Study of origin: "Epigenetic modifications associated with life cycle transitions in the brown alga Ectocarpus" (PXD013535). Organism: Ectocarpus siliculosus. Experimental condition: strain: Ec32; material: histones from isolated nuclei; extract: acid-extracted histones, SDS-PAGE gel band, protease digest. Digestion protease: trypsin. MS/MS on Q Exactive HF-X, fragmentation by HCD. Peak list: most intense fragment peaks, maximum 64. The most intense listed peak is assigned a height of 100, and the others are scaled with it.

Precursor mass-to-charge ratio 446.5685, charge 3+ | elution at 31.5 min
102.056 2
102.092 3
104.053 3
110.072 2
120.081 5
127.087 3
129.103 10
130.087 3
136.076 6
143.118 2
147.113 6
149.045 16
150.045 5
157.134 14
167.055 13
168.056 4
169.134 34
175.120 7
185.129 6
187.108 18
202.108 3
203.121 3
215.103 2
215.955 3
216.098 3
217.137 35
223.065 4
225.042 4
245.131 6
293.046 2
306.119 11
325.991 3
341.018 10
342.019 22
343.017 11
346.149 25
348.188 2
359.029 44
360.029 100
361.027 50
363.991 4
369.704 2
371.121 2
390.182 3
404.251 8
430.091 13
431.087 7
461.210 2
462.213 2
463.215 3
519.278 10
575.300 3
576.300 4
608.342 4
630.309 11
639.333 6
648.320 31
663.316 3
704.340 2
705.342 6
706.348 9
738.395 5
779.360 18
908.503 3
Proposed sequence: DVSQGLVGQHAAR
Reliability: strong
Close rivals: none
Elemental formula: C55H92N20O19
Monoisotopic mass: 1336.6848 Da
Precursor error: -0.8 ppm
Bonds covered: 5 of 12
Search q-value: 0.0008
Protein: RuvB-like helicase (Esi_0254_0027, D8LJG0)
Residues: 41-53
Observed mass: 1336.684 Da
Residues whose order the peaks leave open: D1-V2, S3-Q4, G5-L6, G8-A12
Peak assignments: 187.108 (a2+), 175.120 (y1+), 639.333 (y6+), 738.395 (y7+), 908.503 (y9+), 215.103 (b2+), 110.072 (Imm-H), 369.704 (y7++)